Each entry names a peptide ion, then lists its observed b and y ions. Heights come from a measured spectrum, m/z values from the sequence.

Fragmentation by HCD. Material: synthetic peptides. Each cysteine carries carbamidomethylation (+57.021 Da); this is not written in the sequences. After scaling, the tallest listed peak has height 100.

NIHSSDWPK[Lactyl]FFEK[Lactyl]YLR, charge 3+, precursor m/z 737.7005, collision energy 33
175.1190	64	y1+
228.1343	17	b2+
288.2030	18	y2+
365.1932	29	b3+
451.2664	29	y3+
452.2252	11	b4+
539.2573	7	b5+
569.2698	8	b9++
651.3824	37	y4+
654.2842	45	b6+
686.3690	16	y9++
780.4250	54	y5+
840.3635	71	b7+
880.4381	32	y12++
927.4935	81	y6+
937.4163	7	b8+
992.4836	11	y14++
1074.5619	100	y7+
1137.5323	11	b9+
1274.6780	16	y8+
1371.7307	10	y9+

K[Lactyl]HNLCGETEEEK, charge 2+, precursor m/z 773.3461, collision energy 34
147.1128	15	y1+
276.1554	19	y2+
338.1823	100	b2+
405.1980	11	y3+
452.2252	17	b3+
534.2406	10	y4+
565.3093	10	b4+
635.2883	22	y5+
821.3523	12	y7+

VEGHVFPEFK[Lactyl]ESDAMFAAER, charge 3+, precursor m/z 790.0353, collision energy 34
175.1190	71	y1+
229.1183	13	b2+
286.1397	17	b3+
304.1616	7	y2+
375.1987	27	y3+
423.1987	48	b4+
446.2358	35	y4+
522.2671	60	b5+
593.3042	62	y5+
669.3355	87	b6+
724.3447	63	y6+
737.3376	7	y12++
795.3818	70	y7+
895.4308	30	b8+
910.4088	40	y8+
997.4407	100	y9+
997.4537	100	b17++
1042.4993	29	b9+
1126.4834	82	y10+
1326.5995	16	y11+

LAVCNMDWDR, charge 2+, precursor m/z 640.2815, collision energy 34
175.1190	98	y1+
185.1284	60	b2+
284.1969	6	b3+
290.1459	8	y2+
444.2275	3	b4+
476.2252	40	y3+
498.6867	13	y7++
591.2521	21	y4+
722.2927	23	y5+
836.3356	52	y6+
990.4172	4	b8+
996.3662	100	y7+
1095.4346	48	y8+
1166.4717	20	y9+

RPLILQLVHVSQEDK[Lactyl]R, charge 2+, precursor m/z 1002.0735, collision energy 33
175.1190	34	y1+
375.2350	100	y2+
490.2620	6	y3+
834.3952	4	y6+
924.0229	5	y15++
933.6244	11	b8+
1070.5225	5	y8+
1070.6833	7	b9+
1169.5909	5	y9+
1513.8849	5	b13+
1523.8176	5	y12+
1628.9119	51	b14+
1847.0386	6	y15+

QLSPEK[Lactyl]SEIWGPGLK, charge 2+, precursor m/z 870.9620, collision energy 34
147.1128	31	y1+
242.1499	55	b2+
260.1969	12	y2+
329.1819	31	b3+
414.2711	49	y4+
426.2347	24	b4+
471.2926	76	y5+
657.3719	100	y6+
706.8746	60	y12++
750.3907	13	y13++
770.4559	25	y7+
899.4985	16	y8+
986.5306	81	y9+
1186.6466	39	y10+
1315.6892	23	y11+
1412.7421	78	y12+
1481.7271	15	b13+
1499.7740	52	y13+